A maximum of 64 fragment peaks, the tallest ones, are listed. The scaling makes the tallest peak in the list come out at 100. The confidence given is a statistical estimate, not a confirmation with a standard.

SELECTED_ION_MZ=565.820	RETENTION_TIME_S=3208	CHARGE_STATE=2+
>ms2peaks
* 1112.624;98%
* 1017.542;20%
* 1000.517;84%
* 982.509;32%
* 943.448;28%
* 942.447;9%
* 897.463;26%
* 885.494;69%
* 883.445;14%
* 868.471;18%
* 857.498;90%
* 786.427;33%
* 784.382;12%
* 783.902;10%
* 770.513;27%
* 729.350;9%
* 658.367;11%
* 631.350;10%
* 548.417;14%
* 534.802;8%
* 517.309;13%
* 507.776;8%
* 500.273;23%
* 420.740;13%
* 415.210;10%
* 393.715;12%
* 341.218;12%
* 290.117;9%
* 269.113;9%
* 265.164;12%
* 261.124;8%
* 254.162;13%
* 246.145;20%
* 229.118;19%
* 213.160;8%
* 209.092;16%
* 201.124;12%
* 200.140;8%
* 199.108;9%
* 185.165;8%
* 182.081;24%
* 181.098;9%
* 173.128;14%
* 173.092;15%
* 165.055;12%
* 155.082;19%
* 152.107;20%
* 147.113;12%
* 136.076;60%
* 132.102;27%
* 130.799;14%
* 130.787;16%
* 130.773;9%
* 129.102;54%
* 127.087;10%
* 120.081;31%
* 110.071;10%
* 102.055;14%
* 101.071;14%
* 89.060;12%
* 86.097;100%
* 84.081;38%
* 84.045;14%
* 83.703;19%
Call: RPKFEQVNL (near certain)
Molecular formula: C51H83N15O14; Share of listed intensity explained: 41%; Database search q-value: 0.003; From protein: Methionine adenosyltransferase 2 subunit beta (MAT2B, Q9NZL9); Position in protein: 64-72; Precursor neutral mass: 1129.625 Da; Order not shown by the fragments: R1-P2, K3-F4
Peak labels: 132.102 y1, 246.145 y2, 254.162 b2, 265.164 b4++, 658.367 b5, 786.427 b6, 393.715 b6++, 885.494 b7, 500.273 b8++, 229.118 y2-NH3, 868.471 b7-NH3, 982.509 b8-NH3, 857.498 a7, 84.045 immonium E-H2O, 84.081 immonium K-NH3, 86.097 immonium L/I, 101.071 immonium Q, 102.055 immonium E, 120.081 immonium F

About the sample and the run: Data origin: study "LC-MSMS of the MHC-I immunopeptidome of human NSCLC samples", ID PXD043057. Sampled organism(s): Homo sapiens. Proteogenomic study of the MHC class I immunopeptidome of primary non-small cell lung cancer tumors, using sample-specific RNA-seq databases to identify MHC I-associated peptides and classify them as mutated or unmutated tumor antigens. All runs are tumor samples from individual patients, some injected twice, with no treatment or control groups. Experimental condition: material: lung tumor tissue; clinical group: non-small cell lung carcinoma; extract: MHC class I immunoprecipitation (W6/32), eluted peptides. Digestion protocol: none (no protease). Mass spectrometer: orbitrap.